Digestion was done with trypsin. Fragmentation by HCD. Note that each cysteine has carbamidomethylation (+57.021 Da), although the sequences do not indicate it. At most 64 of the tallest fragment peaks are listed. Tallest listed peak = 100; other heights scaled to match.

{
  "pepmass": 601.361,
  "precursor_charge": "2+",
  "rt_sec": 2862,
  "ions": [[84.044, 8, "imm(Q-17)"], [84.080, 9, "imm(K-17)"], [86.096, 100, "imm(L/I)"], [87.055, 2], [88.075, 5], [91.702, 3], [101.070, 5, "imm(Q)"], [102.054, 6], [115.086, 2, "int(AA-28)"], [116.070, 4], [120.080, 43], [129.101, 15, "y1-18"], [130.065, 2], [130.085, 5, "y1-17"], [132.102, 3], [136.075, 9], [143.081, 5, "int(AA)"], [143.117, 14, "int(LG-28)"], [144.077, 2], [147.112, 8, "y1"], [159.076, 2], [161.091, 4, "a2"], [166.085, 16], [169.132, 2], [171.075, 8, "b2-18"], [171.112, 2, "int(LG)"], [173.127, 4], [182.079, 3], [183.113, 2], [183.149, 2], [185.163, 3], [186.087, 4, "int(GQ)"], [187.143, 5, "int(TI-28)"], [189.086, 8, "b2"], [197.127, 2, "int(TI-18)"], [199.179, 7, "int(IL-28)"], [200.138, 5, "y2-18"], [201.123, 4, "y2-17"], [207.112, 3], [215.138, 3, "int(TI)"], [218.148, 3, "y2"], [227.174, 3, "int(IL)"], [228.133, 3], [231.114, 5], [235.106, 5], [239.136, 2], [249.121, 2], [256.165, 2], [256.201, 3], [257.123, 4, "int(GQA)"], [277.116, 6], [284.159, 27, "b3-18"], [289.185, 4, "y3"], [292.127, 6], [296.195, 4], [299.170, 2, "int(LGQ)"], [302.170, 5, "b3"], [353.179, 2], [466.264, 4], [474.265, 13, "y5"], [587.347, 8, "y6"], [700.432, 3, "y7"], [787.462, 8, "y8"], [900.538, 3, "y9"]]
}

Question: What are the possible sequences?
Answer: STILSILGQAAK - 0.99